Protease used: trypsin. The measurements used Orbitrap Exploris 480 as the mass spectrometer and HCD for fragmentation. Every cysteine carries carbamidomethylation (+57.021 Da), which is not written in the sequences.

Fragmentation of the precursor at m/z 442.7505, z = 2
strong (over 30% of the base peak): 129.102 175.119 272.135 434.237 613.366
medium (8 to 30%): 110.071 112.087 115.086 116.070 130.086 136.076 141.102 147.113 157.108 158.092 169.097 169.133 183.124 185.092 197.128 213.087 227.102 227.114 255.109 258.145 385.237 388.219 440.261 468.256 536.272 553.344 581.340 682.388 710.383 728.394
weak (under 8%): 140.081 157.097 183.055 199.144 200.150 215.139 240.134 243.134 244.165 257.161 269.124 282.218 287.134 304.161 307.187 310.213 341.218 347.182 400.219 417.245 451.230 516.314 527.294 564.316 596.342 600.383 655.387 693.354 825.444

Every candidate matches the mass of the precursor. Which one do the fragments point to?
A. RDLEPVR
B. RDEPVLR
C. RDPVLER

RDPVLER, listed as C.

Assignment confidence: 99%
Ion assignments: 175.119 [y1]; 304.161 [y2]; 417.245 [y3]; 516.314 [y4]; 613.366 [y5]; 307.187 [y5^2]; 728.394 [y6]; 272.135 [b2]; 468.256 [b4]; 581.340 [b5]; 710.383 [b6]; 157.108 [y1-H2O]; 158.092 [y1-NH3]; 287.134 [y2-NH3]; 400.219 [y3-NH3]; 596.342 [y5-NH3]; 255.109 [b2-NH3]; 451.230 [b4-NH3]; 564.316 [b5-NH3]; 693.354 [b6-NH3]; 347.182 [b6-NH3^2]; 440.261 [a4]; 553.344 [a5]; 682.388 [a6]; 434.237 [parent-NH3^2]; 169.133 [internal PV-CO]; 185.092 [internal DP-CO]; 197.128 [internal PV]; 213.087 [internal DP]; 215.139 [internal LE-CO]; 243.134 [internal LE]; 310.213 [internal PVL]; 112.087 [imm(R-NH3)]